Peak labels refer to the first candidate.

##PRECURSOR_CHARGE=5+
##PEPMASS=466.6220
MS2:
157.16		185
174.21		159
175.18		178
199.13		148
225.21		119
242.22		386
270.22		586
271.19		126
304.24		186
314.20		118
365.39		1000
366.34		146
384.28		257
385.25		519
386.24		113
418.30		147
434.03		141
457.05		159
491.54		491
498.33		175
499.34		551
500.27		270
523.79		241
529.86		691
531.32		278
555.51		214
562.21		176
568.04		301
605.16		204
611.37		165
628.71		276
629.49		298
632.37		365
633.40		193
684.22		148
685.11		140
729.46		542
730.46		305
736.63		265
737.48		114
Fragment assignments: y1-H2O (157.16), y1 (175.18), a2 (242.22), b2 (270.22), y2 (304.24), y6^2 (365.39), b3 (385.25), b3 M+1 (386.24), y3 (418.30), y12^3 or y8^2 (491.54), y4 (531.32), y9^2 (555.51), y14^3 (568.04), y10^2 (628.71), y5 (632.37), y5 M+1 (633.40), y6 (729.46), y6 M+1 (730.46), y12^2 (736.63)
Peptide: RIN(deam)N(deam)EDNSQFKDHPTLNER, 40%; alternatively RINNEDN(deam)SQ(deam)FKDHPTLNER, 20%; alternatively RIN(deam)NEDN(deam)SQFKDHPTLNER, 10%; alternatively RINN(deam)EDN(deam)SQFKDHPTLNER, 10%
The peaks do not settle the modification site.
Precursor neutral mass: 2328.074 Da

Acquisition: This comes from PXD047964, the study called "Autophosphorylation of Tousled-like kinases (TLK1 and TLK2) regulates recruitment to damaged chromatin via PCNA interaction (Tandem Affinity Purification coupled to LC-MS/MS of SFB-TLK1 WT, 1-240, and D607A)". Organism: Homo sapiens. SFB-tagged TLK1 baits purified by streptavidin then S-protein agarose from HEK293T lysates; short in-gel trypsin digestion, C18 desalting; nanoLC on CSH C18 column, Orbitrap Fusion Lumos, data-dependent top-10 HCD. Conditions of this sample: strain: HEK293T; material: cells; treatment: tandem affinity purification with SFB-TLK1 bait; extract: streptavidin and S-protein affinity purified complexes. Proteins were digested with trypsin. MS used: Orbitrap Fusion Lumos. Fragment m/z values are accurate only to about 0.5.